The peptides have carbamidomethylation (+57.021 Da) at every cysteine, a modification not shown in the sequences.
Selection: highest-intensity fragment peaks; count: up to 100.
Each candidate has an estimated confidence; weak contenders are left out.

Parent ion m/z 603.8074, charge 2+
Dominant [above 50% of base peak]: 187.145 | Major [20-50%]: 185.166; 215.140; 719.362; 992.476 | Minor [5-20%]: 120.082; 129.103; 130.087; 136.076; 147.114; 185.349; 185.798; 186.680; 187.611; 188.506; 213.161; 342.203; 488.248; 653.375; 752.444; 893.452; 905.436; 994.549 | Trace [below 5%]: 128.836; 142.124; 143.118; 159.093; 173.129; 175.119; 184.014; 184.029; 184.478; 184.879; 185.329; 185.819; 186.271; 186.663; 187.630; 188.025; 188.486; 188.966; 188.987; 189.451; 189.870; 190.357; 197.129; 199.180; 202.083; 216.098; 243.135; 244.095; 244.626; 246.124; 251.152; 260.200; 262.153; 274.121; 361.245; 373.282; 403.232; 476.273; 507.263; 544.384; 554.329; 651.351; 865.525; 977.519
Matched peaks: 147.114: y1, 260.200: y2, 361.245: y3, 476.273: y4, 719.362: y6, 905.436: y7, 992.476: y8, 215.140: b2, 488.248: b4, 129.103: y1-H2O, 130.087: y1-NH3, 197.129: b2-H2O, 187.145: a2, 216.098: internal-DQ-CO, 244.095: internal-DQ, 246.124: internal-SW-CO, 274.121: internal-SW, 159.093: imm W
Putative peptide: TLSWDQDTLK (0.99)
PTMs: none; Precursor mass error: +6.2 ppm; Intensity explained: 53%; Bonds covered: 7 of 9; Residues whose order the peaks leave open: T1-L2, D5-Q6

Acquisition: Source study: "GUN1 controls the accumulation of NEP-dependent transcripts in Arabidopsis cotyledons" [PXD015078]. The biological source of the sample is Arabidopsis thaliana. The sample: strain: Col-0; genotype: wild type; material: seedlings (cotyledons); treatment: lincomycin; time: 6 days after sowing; extract: soluble protein fraction. The protease here was trypsin. The data come from Q Exactive.